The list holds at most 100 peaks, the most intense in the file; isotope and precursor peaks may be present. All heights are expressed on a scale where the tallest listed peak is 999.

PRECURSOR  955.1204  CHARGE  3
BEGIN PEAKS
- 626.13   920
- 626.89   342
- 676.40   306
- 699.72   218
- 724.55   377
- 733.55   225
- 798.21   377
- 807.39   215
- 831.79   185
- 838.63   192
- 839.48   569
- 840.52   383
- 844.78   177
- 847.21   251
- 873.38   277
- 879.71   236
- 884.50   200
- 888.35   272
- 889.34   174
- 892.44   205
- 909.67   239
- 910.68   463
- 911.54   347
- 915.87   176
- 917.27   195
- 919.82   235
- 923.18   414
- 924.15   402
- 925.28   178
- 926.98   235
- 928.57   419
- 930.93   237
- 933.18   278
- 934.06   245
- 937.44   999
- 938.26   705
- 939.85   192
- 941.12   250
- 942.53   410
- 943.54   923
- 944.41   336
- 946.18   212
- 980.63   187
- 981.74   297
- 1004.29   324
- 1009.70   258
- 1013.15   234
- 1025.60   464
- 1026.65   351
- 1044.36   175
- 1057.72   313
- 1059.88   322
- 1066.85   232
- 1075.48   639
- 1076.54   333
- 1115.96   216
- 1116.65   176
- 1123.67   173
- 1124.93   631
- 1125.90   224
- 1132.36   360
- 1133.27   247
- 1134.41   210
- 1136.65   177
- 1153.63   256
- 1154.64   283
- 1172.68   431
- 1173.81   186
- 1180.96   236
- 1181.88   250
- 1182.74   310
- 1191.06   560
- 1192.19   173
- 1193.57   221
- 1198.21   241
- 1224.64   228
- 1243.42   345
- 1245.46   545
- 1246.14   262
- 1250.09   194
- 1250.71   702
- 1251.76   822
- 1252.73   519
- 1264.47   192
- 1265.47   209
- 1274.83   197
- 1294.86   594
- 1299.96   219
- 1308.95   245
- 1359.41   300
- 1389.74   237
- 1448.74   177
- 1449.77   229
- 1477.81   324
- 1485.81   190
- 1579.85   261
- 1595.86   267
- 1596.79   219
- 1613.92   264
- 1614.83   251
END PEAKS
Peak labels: y6 676.40 | y7 +Y 839.48 | y8 +W 1025.60 | y9 +Q 1153.63 | y10 +P 1250.71 | y11 2+ +F 699.72 | y18 2+ 1115.96 | b13 1613.92 | b13 2+ 807.39 | b16 2+ +PQW 1013.15 | b21 2+ 1308.95 | b22 2+ +T 1359.41 | y7 isotope 840.52 | y8 isotope 1026.65 | b13 isotope 1614.83
Candidates:
* Q(deam)FVEEITKMEDDFPQWYTDVITK - outside chance
* QFVEEITKMEDDFPQ(deam)WYTDVITK - outside chance
The doubt is over which residue is modified.

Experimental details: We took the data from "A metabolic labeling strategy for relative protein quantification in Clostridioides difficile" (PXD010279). Biological source: Clostridioides difficile 630. Experimental condition: strain: 630Δerm; material: cells; extract: cytosolic protein fraction; medium: brain heart infusion (BHI) complex medium; time: late exponential phase; internal standard: 15N-labelled cells grown on 15N-CDCM. The peptides come from proteins digested with trypsin. Note that the data were acquired on LTQ Orbitrap Velos with CID fragmentation. The fragment scans are low resolution (about ±0.5 m/z).